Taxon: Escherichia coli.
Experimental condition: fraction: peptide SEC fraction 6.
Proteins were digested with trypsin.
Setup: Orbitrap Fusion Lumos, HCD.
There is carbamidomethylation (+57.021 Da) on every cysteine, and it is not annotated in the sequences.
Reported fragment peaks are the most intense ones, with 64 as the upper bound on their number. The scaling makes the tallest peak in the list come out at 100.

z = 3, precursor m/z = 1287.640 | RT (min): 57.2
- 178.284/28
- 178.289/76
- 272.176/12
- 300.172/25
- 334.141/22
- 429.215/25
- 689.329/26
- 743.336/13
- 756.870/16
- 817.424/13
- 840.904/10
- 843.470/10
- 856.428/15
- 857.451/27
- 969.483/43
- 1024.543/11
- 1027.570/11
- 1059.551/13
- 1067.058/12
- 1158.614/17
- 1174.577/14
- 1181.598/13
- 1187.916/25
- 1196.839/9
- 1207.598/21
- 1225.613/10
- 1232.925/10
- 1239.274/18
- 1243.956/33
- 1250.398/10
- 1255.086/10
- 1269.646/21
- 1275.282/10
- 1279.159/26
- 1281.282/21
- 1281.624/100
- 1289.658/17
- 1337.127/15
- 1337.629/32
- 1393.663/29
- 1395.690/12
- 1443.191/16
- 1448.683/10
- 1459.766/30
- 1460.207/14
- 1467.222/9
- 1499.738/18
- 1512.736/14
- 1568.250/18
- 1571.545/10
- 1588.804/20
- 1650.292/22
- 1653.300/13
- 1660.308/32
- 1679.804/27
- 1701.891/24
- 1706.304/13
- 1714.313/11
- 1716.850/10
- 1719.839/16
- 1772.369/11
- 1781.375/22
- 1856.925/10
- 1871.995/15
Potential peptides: not identified